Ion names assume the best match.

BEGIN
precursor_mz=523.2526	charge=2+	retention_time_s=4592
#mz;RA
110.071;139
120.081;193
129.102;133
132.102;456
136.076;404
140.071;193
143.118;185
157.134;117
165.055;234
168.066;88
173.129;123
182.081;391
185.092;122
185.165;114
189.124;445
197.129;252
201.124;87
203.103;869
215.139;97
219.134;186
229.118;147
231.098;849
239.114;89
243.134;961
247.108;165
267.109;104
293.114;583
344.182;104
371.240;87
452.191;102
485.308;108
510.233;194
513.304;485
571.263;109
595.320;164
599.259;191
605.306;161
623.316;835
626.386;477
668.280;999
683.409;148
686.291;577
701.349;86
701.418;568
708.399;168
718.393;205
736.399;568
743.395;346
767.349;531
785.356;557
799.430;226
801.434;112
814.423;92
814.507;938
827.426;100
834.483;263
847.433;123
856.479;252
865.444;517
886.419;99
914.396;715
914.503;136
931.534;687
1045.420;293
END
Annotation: imm H (110.071); imm F (120.081); y1 (132.102); a2 (239.114); y2-18 (243.134); b2 (267.109); b4 (452.191); a5 (571.263); b5 (599.259); b6-18 (668.280); b6 (686.291); b7-18 (767.349); b7 (785.356); b8 (914.396)
First choice: HEQGFSVEL
Match confidence: 0.99
Mods: none
Chemical formula: C46H68N12O16
Calculated monoisotopic mass: 1044.4876 Da
Precursor mass error: +2.9 ppm
Taxon: Homo sapiens
Neutral mass: 1044.491 Da
Order taken from the database: H1-E2, Q3-G4
Likely co-fragmented peptide: HTDVGLLEY, 2+, precursor 523.76. Ions: y1 (182.081); b5 (510.233); b6 (623.316); b7 (736.399); b8 (865.444)

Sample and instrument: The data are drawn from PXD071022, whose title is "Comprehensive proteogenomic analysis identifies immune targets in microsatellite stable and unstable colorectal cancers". The biological material was derived from Homo sapiens. Experimental condition: material: primary tumor tissue (colon); clinical group: colorectal adenocarcinoma; extract: HLA class I peptides (W6/32 immunoprecipitation). Peptides analyzed as is, no protease digest. The peptides were measured on Orbitrap Ascend.